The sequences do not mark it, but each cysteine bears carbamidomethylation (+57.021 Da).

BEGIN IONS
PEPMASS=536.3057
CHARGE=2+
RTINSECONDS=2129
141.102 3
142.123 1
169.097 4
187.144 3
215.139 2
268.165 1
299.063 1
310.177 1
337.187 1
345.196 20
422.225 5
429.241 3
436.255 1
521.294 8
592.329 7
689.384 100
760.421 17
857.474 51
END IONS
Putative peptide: LTPAPAVSSTK - very strong
Modifications: none
Formula: C47H82N12O16
Calculated mass: 1070.5972 Da
Cleavages seen: 6 of 10
Source protein: Perilipin-1 (PLIN1, O60240)
Species: Homo sapiens
Cleavage: one end was not made by the enzyme
Order taken from the database: L1-T2, S8-K11
Interpreted peaks: y7 (689.384), y9 (857.474), y7^2 (345.196), y8 (760.421), y5 (521.294), y6 (592.329), y4 (422.225), PA internal (169.097), y9^2 (429.241), a2 (187.144), PA-28 internal (141.102), b2 (215.139), PAPA internal (337.187), PAPAV internal (436.255), PAV internal (268.165)

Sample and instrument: The sample was taken from Homo sapiens. Decellularized tissue sections; ECM enriched, solubilized in 8 M urea, reduced, alkylated, Lys-C and trypsin digested; label-free nanoUPLC-MS/MS (Orbitrap), Mascot search. The sample: clinical group: ovarian cancer metastasis; extract: ECM enrichment, urea solubilization, trypsin digest. For digestion, trypsin was used. Instrument of acquisition: Q Exactive.